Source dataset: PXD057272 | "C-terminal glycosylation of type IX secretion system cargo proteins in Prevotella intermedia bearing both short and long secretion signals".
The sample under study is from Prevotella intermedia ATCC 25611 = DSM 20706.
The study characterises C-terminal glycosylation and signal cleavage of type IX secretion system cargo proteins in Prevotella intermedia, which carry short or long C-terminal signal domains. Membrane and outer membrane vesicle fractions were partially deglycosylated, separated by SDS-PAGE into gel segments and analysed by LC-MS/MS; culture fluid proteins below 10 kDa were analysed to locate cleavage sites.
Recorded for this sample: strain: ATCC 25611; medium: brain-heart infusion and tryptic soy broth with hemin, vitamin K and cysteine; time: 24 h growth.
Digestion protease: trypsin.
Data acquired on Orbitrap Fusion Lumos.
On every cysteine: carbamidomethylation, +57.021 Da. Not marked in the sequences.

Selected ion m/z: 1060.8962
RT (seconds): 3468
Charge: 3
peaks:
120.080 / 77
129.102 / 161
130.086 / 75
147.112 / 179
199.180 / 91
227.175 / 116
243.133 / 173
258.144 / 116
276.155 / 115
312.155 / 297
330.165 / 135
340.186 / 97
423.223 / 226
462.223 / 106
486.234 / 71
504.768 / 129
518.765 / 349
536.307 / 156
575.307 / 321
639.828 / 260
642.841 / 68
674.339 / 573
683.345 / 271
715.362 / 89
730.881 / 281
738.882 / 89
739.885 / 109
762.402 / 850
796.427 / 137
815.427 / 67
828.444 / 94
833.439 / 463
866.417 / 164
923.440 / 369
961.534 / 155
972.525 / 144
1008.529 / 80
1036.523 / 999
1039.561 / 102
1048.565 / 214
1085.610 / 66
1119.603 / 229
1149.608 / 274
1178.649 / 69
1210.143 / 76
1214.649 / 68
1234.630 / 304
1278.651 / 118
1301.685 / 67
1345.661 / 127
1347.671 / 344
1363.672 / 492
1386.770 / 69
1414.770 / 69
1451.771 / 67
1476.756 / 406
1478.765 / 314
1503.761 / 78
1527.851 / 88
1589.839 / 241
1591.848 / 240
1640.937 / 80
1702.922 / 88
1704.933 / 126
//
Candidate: RLYNM[+15.9949]TAGIIESLLLIEDASKAPELFEK
Probability: 50%
Could also be: RLYNM[+15.9949]TAGIIESLLLLEDASKAPELFEK, 50%
The sequence fits with Ile and with Leu.
Ion assignments for the leading candidate:
y1 +K 147.112
y2 +E 276.155
y3 +F 423.223
y4 +L 536.307
y6 +PE 762.402
y7 +A 833.439
y8 +K 961.534
y9 +S 1048.565
y10 +A 1119.603
y11 +D 1234.630
y12 +E 1363.672
y13 +I 1476.756
y13++ 738.882
y14 +L 1589.839
y15 +L 1702.922
b7 866.417
b8 +G 923.440
b8++ 462.223
b9 +I 1036.523
b9++ 518.765
b10 +I 1149.608
b10++ 575.307
b11 +E 1278.651
b11++ 639.828
b12++ +S 683.345
b13 +L 1478.765
b13++ 739.885
b14 +L 1591.848
b14++ 796.427
b15 +L 1704.933
b22++ 1210.143
y1-H2O 129.102
y1-NH3 130.086
y2-H2O 258.144
y7-H2O 815.427
y12-H2O 1345.661
b9-CH4SO 972.525
b10-CH4SO 1085.610
b11-CH4SO 1214.649
b12-CH4SO 1301.685
b12-H2O 1347.671
b12-H2O++ 674.339
b13-CH4SO 1414.770
b13-H2O++ 730.881
b14-CH4SO 1527.851
b15-CH4SO 1640.937
a9 1008.529
parent-CH4SO+++ 1039.561
II-CO internal 199.180
II internal 227.175
IE internal 243.133
IES-H2O internal 312.155
IES internal 330.165
PEL internal 340.186
F immonium 120.080